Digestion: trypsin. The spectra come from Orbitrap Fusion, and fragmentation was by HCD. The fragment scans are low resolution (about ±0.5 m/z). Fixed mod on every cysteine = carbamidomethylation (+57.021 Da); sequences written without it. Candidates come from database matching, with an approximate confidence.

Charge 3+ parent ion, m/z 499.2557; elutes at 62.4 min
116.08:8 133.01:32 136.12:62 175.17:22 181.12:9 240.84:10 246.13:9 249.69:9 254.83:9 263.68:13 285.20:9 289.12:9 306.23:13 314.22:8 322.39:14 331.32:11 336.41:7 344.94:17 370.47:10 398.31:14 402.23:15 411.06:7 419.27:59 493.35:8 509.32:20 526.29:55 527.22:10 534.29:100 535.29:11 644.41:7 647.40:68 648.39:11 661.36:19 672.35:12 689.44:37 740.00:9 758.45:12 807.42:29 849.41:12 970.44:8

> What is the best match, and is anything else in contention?
QRLQYCIDLMR (99%)

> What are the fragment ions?
175.17 y(1) +R, 306.23 y(2) +M, 419.27 y(3) +L, 534.29 y(4) +D, 647.40 y(5) +I, 807.42 y(6) +C, 970.44 y(7) +Y, 285.20 b(2) +QR, 398.31 b(3) +L, 526.29 b(4) +Q, 263.68 b(4)^2+, 689.44 b(5) +Y, 849.41 b(6) +C, 661.36 b(10)^2+, 289.12 y(2)-NH3, 402.23 y(3)-NH3, 509.32 b(4)-NH3, 672.35 b(5)-NH3, 336.41 b(5)-H2O^2+, 493.35 prec-H2O^3+, 136.12 Imm-Y, 527.22 b(4) 13C, 535.29 y(4) 13C, 648.39 y(5) 13C

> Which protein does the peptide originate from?
phosphoserine transaminase (HKX05_09055, A0A7Y7QUD0, Sphingomonas sanguinis), residues 57 to 67; number of other genes with the same peptide: 3.